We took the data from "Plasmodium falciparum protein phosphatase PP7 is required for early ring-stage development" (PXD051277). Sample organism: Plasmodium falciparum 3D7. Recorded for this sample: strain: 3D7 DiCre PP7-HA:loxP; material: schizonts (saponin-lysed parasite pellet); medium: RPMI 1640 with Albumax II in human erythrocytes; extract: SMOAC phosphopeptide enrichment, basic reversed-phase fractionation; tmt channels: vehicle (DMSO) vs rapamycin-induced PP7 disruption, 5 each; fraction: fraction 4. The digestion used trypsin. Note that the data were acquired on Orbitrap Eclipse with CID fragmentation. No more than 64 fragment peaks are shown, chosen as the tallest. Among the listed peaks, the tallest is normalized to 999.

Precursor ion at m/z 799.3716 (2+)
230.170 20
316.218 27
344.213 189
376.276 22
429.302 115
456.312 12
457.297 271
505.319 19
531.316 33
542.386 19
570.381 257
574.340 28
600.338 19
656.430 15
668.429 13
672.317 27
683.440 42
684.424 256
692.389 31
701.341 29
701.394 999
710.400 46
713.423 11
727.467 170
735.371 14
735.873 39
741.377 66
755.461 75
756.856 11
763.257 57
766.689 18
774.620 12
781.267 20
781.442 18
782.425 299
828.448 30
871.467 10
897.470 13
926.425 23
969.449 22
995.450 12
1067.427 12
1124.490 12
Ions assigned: 376.276 (y(1)), 505.319 (y(2)), 672.317 (y(3)), 1067.427 (y(6)), 531.316 (b(3)), 926.425 (b(6)), 574.340 (y(3)-H3PO4), 969.449 (y(6)-H3PO4), 600.338 (b(4)-H3PO4), 713.423 (b(5)-H3PO4), 828.448 (b(6)-H3PO4), 995.450 (b(7)-H3PO4), 1124.490 (b(8)-H3PO4), 230.170 (cleaved tag)
Leading candidate: (tmt)-MGIS(ph)LDS(ph)EK(tmt)
Confidence: 90%
Lower-ranked matches: -
Modified residues: a TMT 6/10/11-plex tag on the N-terminus, phosphorylation on S4, phosphorylation on S7 and a TMT 6/10/11-plex tag on K9
Formula: C56[13C]8H112N12[15N]2O26P2S
Monoisotopic mass: 1596.7277 Da
Precursor mass error: +0.6 ppm
Explained intensity: 8%
Bond coverage: 4 of 8
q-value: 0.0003
Taxon: Plasmodium falciparum